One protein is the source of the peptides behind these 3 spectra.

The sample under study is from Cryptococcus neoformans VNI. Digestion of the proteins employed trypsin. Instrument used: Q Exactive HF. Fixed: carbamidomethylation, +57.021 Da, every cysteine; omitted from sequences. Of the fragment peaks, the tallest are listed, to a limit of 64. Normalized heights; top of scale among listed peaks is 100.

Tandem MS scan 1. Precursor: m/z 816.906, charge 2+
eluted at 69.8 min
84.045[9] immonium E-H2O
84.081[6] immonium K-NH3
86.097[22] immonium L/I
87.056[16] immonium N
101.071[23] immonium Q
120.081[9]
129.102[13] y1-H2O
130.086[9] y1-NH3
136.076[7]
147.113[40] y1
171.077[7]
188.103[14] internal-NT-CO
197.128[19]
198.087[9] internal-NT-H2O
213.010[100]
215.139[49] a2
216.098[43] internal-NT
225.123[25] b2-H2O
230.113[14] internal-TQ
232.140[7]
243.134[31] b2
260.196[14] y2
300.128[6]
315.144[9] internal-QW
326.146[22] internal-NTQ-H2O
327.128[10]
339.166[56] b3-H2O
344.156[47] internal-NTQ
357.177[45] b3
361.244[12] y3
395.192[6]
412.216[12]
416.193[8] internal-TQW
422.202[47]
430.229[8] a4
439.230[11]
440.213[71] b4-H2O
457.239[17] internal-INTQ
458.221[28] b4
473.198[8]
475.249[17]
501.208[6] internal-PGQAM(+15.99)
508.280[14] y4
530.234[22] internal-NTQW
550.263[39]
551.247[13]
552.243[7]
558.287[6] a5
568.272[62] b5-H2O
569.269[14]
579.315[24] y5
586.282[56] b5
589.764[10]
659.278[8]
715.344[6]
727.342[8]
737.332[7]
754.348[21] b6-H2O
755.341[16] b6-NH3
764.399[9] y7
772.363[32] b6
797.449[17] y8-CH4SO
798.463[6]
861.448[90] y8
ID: EINTQWPGQAM(+15.99)TLK, near certain

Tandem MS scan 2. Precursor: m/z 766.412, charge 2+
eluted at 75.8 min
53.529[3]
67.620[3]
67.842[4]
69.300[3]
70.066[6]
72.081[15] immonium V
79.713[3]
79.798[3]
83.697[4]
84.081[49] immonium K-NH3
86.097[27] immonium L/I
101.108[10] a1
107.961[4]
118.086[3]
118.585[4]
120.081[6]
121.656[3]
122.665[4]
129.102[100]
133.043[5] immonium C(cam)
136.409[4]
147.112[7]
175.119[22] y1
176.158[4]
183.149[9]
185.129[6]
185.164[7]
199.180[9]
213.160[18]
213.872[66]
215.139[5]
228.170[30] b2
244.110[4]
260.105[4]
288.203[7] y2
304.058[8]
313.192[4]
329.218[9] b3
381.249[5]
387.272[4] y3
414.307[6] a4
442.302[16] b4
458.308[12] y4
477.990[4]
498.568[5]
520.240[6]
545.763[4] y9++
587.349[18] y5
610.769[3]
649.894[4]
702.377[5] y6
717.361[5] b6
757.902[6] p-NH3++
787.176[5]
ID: KVTLCDIDEAVIR, near certain

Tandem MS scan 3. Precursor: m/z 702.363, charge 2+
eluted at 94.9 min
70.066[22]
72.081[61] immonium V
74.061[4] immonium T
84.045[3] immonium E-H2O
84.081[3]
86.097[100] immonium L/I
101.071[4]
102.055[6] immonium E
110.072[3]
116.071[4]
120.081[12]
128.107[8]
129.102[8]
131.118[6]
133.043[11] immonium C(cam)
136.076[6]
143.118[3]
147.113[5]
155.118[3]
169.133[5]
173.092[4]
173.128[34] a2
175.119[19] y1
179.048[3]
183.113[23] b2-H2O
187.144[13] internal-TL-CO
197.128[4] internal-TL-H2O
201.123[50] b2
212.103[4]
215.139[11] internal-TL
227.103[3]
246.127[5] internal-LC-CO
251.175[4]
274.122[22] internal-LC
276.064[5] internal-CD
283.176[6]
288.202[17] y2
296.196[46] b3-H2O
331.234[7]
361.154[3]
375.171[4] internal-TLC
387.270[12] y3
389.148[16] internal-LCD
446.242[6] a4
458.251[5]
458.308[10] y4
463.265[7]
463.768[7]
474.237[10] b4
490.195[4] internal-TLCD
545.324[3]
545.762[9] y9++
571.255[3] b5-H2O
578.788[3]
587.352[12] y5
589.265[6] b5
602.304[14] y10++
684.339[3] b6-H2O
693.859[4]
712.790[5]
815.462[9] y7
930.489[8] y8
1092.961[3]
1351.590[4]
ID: VTLCDIDEAVIR, near certain

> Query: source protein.
Spermidine synthase (CNAG_03476, J9VTF4).

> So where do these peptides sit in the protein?
EINTQWPGQAMTLK (17-30), KVTLCDIDEAVIR (113-125), VTLCDIDEAVIR (114-125).

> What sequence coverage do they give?
4% of the sequence (27 out of 750 residues).